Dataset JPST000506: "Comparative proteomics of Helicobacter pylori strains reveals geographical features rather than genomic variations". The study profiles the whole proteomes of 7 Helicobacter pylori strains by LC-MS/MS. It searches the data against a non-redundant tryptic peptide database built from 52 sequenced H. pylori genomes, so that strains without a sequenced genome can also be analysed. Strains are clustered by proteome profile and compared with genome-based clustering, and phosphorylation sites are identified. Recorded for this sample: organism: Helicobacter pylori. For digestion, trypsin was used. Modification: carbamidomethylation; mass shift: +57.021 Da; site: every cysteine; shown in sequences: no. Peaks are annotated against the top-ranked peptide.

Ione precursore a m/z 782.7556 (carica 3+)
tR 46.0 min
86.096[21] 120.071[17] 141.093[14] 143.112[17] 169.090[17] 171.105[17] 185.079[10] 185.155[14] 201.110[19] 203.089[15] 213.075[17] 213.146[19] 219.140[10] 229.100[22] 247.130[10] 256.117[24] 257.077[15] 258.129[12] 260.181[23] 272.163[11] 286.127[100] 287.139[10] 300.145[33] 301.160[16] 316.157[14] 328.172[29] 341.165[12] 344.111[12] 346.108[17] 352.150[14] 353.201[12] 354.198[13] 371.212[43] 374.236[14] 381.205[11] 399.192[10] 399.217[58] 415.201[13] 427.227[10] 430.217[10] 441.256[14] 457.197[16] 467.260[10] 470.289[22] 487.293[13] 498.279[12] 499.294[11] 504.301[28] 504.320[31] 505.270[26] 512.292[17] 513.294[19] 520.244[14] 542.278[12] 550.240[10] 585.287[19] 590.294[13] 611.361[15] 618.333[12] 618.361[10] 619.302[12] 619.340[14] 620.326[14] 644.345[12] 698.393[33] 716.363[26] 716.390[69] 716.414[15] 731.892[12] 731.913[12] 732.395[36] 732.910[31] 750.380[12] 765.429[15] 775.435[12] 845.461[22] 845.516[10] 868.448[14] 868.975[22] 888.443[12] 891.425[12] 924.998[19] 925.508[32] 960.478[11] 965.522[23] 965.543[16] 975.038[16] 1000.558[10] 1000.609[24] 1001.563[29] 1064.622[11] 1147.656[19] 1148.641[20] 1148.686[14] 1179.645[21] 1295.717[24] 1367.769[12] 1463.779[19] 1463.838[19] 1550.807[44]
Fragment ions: 716.390 (y6) | 399.217 (b4) | 925.508 (y16++ M+1) | 504.320 (y4) | 86.096 (immonium L/I) | 924.998 (y16++) | 1147.656 (y10) | 965.543 (y17-H2O++) | 611.361 (b6) | 619.340 (y5) | 868.448 (y15++) | 487.293 (y4-NH3) | 731.913 (y13++) | 775.435 (y14++) | 381.205 (b4-H2O)
Top hit: VADLVLWSPAFFGVKPN(+0.98)MIIK
Match confidence: 0.70
Other possibilities: none of these 0.30
Observed mass: 2345.245 Da